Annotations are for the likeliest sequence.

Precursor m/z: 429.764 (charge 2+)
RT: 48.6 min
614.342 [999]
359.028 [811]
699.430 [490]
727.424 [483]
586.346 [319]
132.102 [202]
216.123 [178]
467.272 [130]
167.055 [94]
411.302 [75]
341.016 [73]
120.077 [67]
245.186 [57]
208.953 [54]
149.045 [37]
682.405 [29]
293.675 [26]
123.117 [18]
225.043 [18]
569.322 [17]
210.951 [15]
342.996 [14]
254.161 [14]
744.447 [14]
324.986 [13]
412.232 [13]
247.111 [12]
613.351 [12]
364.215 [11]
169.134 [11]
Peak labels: y1 at 132.102, y2 at 245.186, b2 at 254.161, b5 at 467.272, b6 at 614.342, b7 at 727.424, b7^2 at 364.215, a6 at 586.346, a7 at 699.430
Call: RPVGGFLL, probability 98%
Modifications: none
Molecular formula: C41H67N11O9
Matched intensity: 63%
Backbone bonds with an ion: 4 of 7
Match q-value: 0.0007
Protein: Queuine tRNA-ribosyltransferase accessory subunit 2 (QTRT2, Q9H974)
Stretches of unproven order: R1-P2, V3-G5

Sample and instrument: Source organism: Homo sapiens. The study identifies influenza B virus peptides presented by HLA-B*07:02, -B*08:01 and -B*35:01, using C1R B-lymphoblastoid cells transfected with each allele, infected with influenza B or left uninfected, and profiling HLA class I immunopeptidomes. This deposit holds the uninfected C1R.B*07:02 and C1R.B*35:01 samples, each split into 9 peptide fraction pools. Conditions of this sample: strain: C1R.B*07:02; material: B-lymphoblastoid cells; genotype: transfected with HLA-B*07:02; treatment: uninfected; extract: HLA class I peptides immunopurified with W6/32 antibody; fraction: pool 7. These are peptides measured without any protease digest. Recorded on Q Exactive.